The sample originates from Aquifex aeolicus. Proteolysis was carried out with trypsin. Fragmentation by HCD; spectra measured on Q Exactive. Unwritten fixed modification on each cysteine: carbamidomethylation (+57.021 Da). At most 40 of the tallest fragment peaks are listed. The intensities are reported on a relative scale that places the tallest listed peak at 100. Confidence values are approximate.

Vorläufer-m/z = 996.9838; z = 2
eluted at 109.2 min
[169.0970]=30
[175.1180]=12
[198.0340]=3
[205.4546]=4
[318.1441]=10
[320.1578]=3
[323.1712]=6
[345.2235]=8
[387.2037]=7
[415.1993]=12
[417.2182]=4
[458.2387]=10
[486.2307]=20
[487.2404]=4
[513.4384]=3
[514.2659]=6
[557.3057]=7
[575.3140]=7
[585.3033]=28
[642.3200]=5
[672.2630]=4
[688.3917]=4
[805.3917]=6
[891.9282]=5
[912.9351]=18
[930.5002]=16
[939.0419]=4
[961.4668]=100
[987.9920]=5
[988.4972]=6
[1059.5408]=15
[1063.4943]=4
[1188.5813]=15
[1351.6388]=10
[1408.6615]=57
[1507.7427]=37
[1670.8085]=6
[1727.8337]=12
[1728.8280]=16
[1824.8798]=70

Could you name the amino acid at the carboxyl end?
Arginine [R].

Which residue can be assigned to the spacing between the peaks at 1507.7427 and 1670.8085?
The difference is 163.0658, which corresponds to tyrosine (Y), residue mass 163.0633.

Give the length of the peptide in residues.
Length: 19 residues.

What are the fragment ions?
175.12 is y1 +R, 345.22 is y3 +AV, 575.31 is y5 +TE, 688.39 is y6 +L, 930.50 is y9 +GGQ, 1059.54 is y10 +E, 1188.58 is y11 +E, 1351.64 is y12 +Y, 1408.66 is y13 +G, 1507.74 is y14 +V, 1670.81 is y15 +Y, 1727.83 is y16 +G, 1824.88 is y17 +P, 912.94 is y17(2+), 961.47 is y18(2+) +P, 169.10 is b2 +AP, 323.17 is b4 +PG, 486.23 is b5 +Y, 585.30 is b6 +V, 642.32 is b7 +G, 805.39 is b8 +Y, 1063.49 is b10 +EE, 557.31 is y5-H2O, 458.24 is a5, 987.99 is precursor-H2O(2+), 318.14 is PGY internal, 320.16 is GYV internal, 415.20 is PPGY internal, 514.27 is PPGYV internal, 988.50 is precursor-H2O(2+) isotope, 1728.83 is y16 isotope

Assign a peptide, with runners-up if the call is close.
* APPGYVGYEEGGQLTEAVR (99%)

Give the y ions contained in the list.
y1, y3, y5, y6, y9, y10, y11, y12, y13, y14, y15, y16, y17 and y18.

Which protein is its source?
ATP-dependent Clp protease (clpC, O67325), residues 582 to 600.

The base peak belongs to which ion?
The ion at m/z 961.4668 is y18(2+), corresponding to the last 18 residues (PPGYVGYEEGGQLTEAVR), charge 2+.

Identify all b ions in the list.
b2, b4, b5, b6, b7, b8 and b10.